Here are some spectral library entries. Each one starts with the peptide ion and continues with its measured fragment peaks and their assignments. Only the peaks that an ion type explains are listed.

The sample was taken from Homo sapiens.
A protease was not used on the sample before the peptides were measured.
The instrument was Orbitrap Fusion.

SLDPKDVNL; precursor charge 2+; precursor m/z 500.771
84.081 9 K-NH3 immonium
86.096 74 L/I immonium
87.055 12 N immonium
132.102 16 y1
173.129 94 a2
183.113 2 b2-H2O
201.124 41 b2
226.156 15 PK internal
229.119 7 y2-NH3
246.145 5 y2
316.151 26 b3
341.183 18 DPK internal
343.198 3 y6 2+
440.251 12 PKDV internal
456.211 6 DPKD internal
491.765 3 p-H2O 2+
554.294 10 PKDVN internal
588.336 3 y5
656.326 6 b6
668.362 11 y6-NH3
685.389 79 y6
755.394 21 b7
783.390 7 y7-NH3
800.415 84 y7
852.412 4 b8-NH3
869.437 44 b8
1000.533 100 p
Chance of being right: 99%

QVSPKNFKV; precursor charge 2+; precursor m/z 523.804
84.044 2 Q-NH3 immonium
84.080 5 K-NH3 immonium
101.071 1 a1
120.081 1 F immonium
200.140 4 a2
210.124 1 b2-H2O
228.134 1 b2
246.181 1 y2
297.156 1 b3-H2O
732.443 4 y6
784.406 1 b7-NH3
819.475 7 y7
911.512 4 b8-H2O
929.509 4 b8
1046.602 100 p
Chance of being right: 99%

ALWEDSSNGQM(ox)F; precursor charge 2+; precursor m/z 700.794
120.081 20 F immonium
157.134 23 a2
159.092 80 W immonium
166.086 11 y1
185.129 9 b2
249.124 22 y2-CH4SO
313.123 44 y2
316.130 11 WE internal
333.122 6 GQM(ox) internal
371.210 18 b3
424.156 5 y3-NH3
431.160 11 WED internal
498.205 13 y4
500.254 23 b4
612.248 11 y5
615.282 21 b5
682.259 7 y6-NH3
786.312 17 y7
789.345 11 b7
886.365 4 b8-NH3
901.342 29 y8
903.392 14 b8
966.389 6 y9-CH4SO
1030.386 28 y9
1071.449 7 b10-NH3
1088.473 33 b10
1216.466 6 y10
1218.478 6 b11-NH3
1235.506 100 b11
1400.589 96 p
Chance of being right: 99%

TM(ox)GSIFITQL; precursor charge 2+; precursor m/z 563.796
84.045 20 Q-NH3 immonium
86.097 100 L/I immonium
101.071 18 Q immonium
132.103 26 y1
185.093 8 b2-CH4SO
205.066 8 M(ox)G internal
242.152 29 y2-H2O
243.136 27 y2-NH3
249.092 7 b2
260.163 27 y2
344.185 17 y3-NH3
361.211 31 y3
375.136 9 b4-H2O
393.146 8 b4
457.270 13 y4-NH3
474.294 10 y4
488.222 15 b5-H2O
506.233 19 b5
621.364 9 y5
625.308 10 a6
635.293 30 b6-H2O
653.302 34 b6
748.376 29 b7-H2O
766.387 88 b7
849.426 73 b8-H2O
867.436 29 b8
977.486 38 b9-H2O
995.494 18 b9
Chance of being right: 99%